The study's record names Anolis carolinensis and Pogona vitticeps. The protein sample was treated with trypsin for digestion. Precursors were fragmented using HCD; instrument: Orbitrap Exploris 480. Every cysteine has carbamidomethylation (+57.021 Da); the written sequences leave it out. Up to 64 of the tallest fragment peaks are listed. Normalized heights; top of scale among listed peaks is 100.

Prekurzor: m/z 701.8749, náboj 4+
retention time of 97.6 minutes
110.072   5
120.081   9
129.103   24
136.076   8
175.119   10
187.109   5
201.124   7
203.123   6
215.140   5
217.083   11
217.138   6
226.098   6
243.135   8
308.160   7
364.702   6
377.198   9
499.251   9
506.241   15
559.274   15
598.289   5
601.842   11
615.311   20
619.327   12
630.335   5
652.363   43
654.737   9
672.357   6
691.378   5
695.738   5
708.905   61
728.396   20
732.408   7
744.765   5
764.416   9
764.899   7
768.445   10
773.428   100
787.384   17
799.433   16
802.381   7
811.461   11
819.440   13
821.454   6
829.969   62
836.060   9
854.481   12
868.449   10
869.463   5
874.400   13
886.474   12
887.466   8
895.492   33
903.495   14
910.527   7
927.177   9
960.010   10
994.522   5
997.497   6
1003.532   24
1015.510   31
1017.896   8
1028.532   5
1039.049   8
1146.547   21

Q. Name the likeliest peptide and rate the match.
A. KTQEQLASEMLELTNRISLLEMAR
Confidence in the match: confident

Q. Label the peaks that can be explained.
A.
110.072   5 ?
120.081   9 ?
129.103   24 ?
136.076   8 ?
175.119   10 y1
187.109   5 ?
201.124   7 int IS
203.123   6 ?
215.140   5 int LT
217.083   11 int SE
217.138   6 ?
226.098   6 ?
243.135   8 int LE
308.160   7 b5²⁺
364.702   6 b6²⁺
377.198   9 y3
499.251   9 b9-H2O²⁺
506.241   15 y4
559.274   15 ?
598.289   5 b5-NH3
601.842   11 y10²⁺
615.311   20 b5
619.327   12 y5
630.335   5 ?
652.363   43 y11²⁺
654.737   9 ?
672.357   6 ?
691.378   5 ?
695.738   5 ?
708.905   61 y12²⁺
728.396   20 b6
732.408   7 y6
744.765   5 ?
764.416   9 y13-H2O²⁺
764.899   7 ?
768.445   10 ?
773.428   100 y13²⁺
787.384   17 ?
799.433   16 b7
802.381   7 ?
811.461   11 ?
819.440   13 y7
821.454   6 y14-NH3²⁺
829.969   62 y14²⁺
836.060   9 ?
854.481   12 ?
868.449   10 b8-H2O
869.463   5 ?
874.400   13 ?
886.474   12 b8
887.466   8 ?
895.492   33 y15²⁺
903.495   14 ?
910.527   7 ?
927.177   9 ?
960.010   10 y16²⁺
994.522   5 y17-H2O²⁺
997.497   6 b9-H2O
1003.532   24 y17²⁺
1015.510   31 b9
1017.896   8 ?
1028.532   5 b18-NH3²⁺
1039.049   8 y18²⁺
1146.547   21 b10

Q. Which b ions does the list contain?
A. b5, b6, b7, b8, b9 and b10.